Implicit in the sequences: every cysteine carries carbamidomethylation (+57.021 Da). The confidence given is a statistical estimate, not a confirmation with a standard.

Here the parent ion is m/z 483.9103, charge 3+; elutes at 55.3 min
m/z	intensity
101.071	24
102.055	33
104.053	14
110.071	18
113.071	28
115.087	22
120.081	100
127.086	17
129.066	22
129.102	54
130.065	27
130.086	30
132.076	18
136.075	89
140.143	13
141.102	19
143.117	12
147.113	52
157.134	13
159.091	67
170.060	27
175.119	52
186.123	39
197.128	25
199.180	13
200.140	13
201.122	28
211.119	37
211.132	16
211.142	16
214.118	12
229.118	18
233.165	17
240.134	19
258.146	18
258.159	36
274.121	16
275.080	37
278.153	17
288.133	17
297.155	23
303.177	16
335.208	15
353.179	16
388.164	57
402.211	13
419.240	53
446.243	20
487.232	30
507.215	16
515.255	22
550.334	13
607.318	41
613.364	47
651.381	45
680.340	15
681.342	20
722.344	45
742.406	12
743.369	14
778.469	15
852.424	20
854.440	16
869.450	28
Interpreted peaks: 175.119 = y1, 419.240 = y3, 607.318 = y5, 722.344 = y6, 275.080 = b2, 388.164 = b3, 487.232 = b4, 402.211 = y3-NH3, 101.071 = Imm-Q, 120.081 = Imm-F
Likeliest peptide: NCIVQIDSTPFR
P(correct): 0.99
Modifications: only the fixed ones | Explained intensity: 26% | Backbone bonds with an ion: 7 of 11 | Protein: 40S ribosomal protein S8 (LOC116305119, A0A6P8IUU3) | Position in protein: 99-110 | Stretches of unproven order: N1-C2, Q5-I6, S8-T9, P10-F11

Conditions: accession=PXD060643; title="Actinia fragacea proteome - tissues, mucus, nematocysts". The sample was obtained from Actinia fragacea. Experimental condition: material: nematocysts; extract: SDT buffer protein extract, trypsin digest. The proteins were cleaved with trypsin. Acquisition was done on Q Exactive HF.